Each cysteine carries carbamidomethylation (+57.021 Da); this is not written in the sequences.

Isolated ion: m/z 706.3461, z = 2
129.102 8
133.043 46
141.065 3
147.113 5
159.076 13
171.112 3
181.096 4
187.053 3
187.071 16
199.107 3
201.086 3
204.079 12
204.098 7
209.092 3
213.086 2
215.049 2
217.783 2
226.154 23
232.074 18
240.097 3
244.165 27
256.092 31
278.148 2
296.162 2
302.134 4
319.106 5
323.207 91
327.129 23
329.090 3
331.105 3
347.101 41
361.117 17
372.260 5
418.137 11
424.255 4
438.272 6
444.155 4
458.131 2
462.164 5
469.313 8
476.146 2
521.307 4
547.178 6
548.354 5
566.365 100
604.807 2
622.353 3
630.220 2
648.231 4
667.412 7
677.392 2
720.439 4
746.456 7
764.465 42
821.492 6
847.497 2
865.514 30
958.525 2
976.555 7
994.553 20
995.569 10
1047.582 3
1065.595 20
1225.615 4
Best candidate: DACAETPTPPKPK, high
Modified residues: only the fixed ones; Precursor error: -2.6 ppm; Matched intensity: 82%; Cleavages seen: 11 of 12; Observed mass: 1410.678 Da; Order not fixed by the main ion series: D1-A2
Identified fragments: 129.102 y_1-18; 133.043 imm(C(cam)); 147.113 y_1; 159.076 a_2; 171.112 int TP-28; 181.096 int TP-18; 187.071 b_2; 199.107 int TP; 201.086 int AE; 204.079 int AC-28; 226.154 y_2-18; 232.074 int AC; 244.165 y_2; 278.148 int PTP-18; 296.162 int PTP; 302.134 int AET; 319.106 a_3; 323.207 int PPK; 329.090 b_3-18; 347.101 b_3; 361.117 int CAE; 372.260 y_3; 418.137 b_4; 424.255 y_8-18^2; 462.164 int CAET; 469.313 y_4; 521.307 int PTPPK; 547.178 b_5; 566.365 y_5; 604.807 y_11-17^2; 630.220 b_6-18; 648.231 b_6; 667.412 y_6; 746.456 y_7-18; 764.465 y_7; 847.497 y_8-18; 865.514 y_8; 994.553 y_9; 1047.582 y_10-18; 1065.595 y_10; 1225.615 y_11

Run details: Sample details: run type: standard. Fragmentation was done with HCD. The peptides are synthetic standards.